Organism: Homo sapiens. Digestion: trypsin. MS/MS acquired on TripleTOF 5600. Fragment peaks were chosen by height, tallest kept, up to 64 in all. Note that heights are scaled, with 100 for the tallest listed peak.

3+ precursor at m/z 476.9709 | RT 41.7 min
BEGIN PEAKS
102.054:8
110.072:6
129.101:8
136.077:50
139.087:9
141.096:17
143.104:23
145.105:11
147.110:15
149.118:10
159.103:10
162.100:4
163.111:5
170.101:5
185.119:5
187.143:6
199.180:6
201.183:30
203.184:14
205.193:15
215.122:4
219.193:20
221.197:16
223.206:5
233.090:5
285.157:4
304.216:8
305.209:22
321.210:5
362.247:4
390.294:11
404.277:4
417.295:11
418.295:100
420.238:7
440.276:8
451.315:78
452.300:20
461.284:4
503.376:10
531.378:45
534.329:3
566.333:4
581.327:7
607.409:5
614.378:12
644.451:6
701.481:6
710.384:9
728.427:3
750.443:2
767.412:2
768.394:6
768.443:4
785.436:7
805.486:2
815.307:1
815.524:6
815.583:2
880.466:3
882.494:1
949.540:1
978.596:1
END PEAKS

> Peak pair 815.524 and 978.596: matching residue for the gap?
The spacing comes out at 163.072. That corresponds to tyrosine (Y), residue mass 163.063.

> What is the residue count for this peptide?
The peptide has 7 residues.

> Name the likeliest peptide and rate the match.
* [iTRAQ8plex]-LILGNYK[iTRAQ8plex], 99%

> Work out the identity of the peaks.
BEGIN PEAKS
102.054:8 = none
110.072:6 = none
129.101:8 = none
136.077:50 = immonium Y
139.087:9 = none
141.096:17 = none
143.104:23 = none
145.105:11 = none
147.110:15 = none
149.118:10 = none
159.103:10 = none
162.100:4 = none
163.111:5 = none
170.101:5 = none
185.119:5 = none
187.143:6 = none
199.180:6 = none
201.183:30 = none
203.184:14 = none
205.193:15 = none
215.122:4 = none
219.193:20 = none
221.197:16 = none
223.206:5 = none
233.090:5 = none
285.157:4 = none
304.216:8 = none
305.209:22 = cleaved tag
321.210:5 = none
362.247:4 = none
390.294:11 = none
404.277:4 = none
417.295:11 = none
418.295:100 = b1
420.238:7 = none
440.276:8 = none
451.315:78 = y1
452.300:20 = none
461.284:4 = none
503.376:10 = none
531.378:45 = b2
534.329:3 = none
566.333:4 = none
581.327:7 = none
607.409:5 = none
614.378:12 = y2
644.451:6 = none
701.481:6 = b4
710.384:9 = none
728.427:3 = y3
750.443:2 = none
767.412:2 = none
768.394:6 = none
768.443:4 = none
785.436:7 = y4
805.486:2 = none
815.307:1 = none
815.524:6 = b5
815.583:2 = none
880.466:3 = none
882.494:1 = none
949.540:1 = none
978.596:1 = b6
END PEAKS

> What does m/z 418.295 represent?
For m/z 418.295, the assignment is b1: the first residue (L), charge 1+.